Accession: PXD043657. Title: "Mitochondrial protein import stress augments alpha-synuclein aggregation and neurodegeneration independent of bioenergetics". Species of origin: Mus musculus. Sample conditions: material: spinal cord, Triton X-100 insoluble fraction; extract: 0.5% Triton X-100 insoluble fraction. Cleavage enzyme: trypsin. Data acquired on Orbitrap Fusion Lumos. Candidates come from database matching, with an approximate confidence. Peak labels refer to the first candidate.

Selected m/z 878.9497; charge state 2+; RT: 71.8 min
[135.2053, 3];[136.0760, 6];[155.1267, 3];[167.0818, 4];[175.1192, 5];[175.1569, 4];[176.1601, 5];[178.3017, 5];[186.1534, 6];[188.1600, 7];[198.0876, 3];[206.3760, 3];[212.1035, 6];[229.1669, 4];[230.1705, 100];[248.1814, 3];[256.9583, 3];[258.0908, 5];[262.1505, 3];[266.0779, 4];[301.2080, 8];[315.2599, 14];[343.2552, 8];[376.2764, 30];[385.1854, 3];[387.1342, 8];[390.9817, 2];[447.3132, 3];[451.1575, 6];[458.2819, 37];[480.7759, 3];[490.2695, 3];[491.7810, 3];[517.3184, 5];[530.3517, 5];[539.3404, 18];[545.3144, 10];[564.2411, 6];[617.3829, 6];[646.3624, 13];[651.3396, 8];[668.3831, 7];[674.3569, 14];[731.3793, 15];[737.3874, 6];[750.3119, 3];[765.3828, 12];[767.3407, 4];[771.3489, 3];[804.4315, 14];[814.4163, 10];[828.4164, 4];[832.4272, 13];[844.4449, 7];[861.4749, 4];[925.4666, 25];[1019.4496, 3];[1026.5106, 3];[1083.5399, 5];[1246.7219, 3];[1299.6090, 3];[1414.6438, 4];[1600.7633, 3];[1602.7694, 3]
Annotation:
376.2764 y1 +K(tmt)
539.3404 y2 +Y
668.3831 y3 +E
828.4164 y4 +C(cam)
925.4666 y5 +P
1026.5106 y6 +T
1083.5399 y7 +G
1299.6090 y9 +SE
1414.6438 y10 +D
343.2552 b1 +(tmt)-L
458.2819 b2 +D
545.3144 b3 +S
674.3569 b4 +E
731.3793 b5 +G
832.4272 b6 +T
814.4163 b6-H2O
315.2599 a1
517.3184 a3
646.3624 a4
804.4315 a6
258.0908 internal PC(cam)
387.1342 internal PC(cam)E
136.0760 imm. Y
230.1705 whole tag
Top hit: (tmt)-LDSEGTPC(cam)EYK(tmt)
Match probability: 0.99
Cleavages seen: 10 of 10; Residues whose order the peaks leave open: none